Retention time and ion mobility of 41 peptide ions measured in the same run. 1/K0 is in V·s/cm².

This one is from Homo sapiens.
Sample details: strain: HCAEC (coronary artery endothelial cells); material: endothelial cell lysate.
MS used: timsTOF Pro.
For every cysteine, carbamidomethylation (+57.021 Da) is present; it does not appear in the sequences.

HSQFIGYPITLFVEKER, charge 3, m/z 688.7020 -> 1/K0 1.014, RT 33.2 min
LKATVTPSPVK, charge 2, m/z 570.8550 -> 1/K0 0.927, RT 10.8 min
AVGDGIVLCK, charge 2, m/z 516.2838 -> 1/K0 0.881, RT 17.6 min
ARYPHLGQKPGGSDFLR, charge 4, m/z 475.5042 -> 1/K0 0.861, RT 16.2 min
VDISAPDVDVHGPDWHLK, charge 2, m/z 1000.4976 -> 1/K0 1.200, RT 26.5 min
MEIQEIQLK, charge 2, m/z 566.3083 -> 1/K0 0.935, RT 24.3 min
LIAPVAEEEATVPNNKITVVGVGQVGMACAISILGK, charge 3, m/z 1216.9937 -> 1/K0 1.249, RT 43.1 min
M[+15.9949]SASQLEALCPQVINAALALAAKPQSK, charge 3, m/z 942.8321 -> 1/K0 1.195, RT 41.5 min
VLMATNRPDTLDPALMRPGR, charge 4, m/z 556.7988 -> 1/K0 0.929, RT 23.8 min
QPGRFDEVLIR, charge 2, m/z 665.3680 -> 1/K0 1.017, RT 20.9 min
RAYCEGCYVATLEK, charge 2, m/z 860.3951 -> 1/K0 1.115, RT 17.3 min
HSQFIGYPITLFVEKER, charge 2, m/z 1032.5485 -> 1/K0 1.241, RT 33.3 min
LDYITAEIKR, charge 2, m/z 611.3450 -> 1/K0 0.985, RT 19.4 min
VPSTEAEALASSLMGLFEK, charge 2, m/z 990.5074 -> 1/K0 1.231, RT 47.0 min
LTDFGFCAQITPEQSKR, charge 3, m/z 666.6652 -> 1/K0 0.930, RT 25.5 min
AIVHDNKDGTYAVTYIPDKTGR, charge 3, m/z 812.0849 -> 1/K0 1.089, RT 17.1 min
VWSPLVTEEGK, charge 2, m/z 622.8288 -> 1/K0 0.960, RT 23.4 min
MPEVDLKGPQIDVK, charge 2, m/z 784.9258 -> 1/K0 1.117, RT 24.1 min
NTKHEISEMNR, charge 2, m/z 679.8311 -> 1/K0 0.972, RT 7.2 min
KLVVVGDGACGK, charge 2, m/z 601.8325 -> 1/K0 0.956, RT 11.1 min
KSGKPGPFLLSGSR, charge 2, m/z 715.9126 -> 1/K0 1.024, RT 14.4 min
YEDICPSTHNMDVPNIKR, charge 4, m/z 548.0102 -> 1/K0 0.864, RT 19.1 min
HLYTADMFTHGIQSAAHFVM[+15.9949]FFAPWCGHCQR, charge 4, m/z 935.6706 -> 1/K0 1.134, RT 45.0 min
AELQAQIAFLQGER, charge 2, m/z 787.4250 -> 1/K0 1.074, RT 30.3 min
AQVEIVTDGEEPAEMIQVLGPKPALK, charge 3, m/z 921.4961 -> 1/K0 1.170, RT 35.5 min
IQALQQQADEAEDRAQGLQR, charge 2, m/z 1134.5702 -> 1/K0 1.250, RT 20.6 min
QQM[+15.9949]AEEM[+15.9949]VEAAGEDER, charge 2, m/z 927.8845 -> 1/K0 1.170, RT 12.8 min
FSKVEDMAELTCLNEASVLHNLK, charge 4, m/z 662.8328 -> 1/K0 0.925, RT 33.5 min
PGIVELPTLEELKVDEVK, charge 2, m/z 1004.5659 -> 1/K0 1.186, RT 35.3 min
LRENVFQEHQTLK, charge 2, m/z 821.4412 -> 1/K0 1.094, RT 13.8 min
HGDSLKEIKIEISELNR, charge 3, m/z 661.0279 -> 1/K0 0.954, RT 25.9 min
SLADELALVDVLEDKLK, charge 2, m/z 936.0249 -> 1/K0 1.245, RT 44.9 min
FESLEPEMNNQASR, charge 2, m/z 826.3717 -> 1/K0 1.075, RT 18.7 min
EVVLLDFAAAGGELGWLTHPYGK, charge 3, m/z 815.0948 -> 1/K0 1.109, RT 46.3 min
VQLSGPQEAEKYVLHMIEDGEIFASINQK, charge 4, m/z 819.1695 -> 1/K0 1.057, RT 46.7 min
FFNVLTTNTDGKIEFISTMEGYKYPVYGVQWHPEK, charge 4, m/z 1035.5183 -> 1/K0 1.214, RT 38.9 min
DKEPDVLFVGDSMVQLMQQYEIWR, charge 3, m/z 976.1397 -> 1/K0 1.048, RT 47.0 min
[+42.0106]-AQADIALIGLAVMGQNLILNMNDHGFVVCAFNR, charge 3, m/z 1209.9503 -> 1/K0 1.275, RT 48.0 min
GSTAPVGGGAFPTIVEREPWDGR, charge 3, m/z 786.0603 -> 1/K0 0.961, RT 30.0 min
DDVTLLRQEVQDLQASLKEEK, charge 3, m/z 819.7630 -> 1/K0 1.083, RT 39.4 min
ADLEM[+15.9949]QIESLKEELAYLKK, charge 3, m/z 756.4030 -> 1/K0 1.011, RT 39.0 min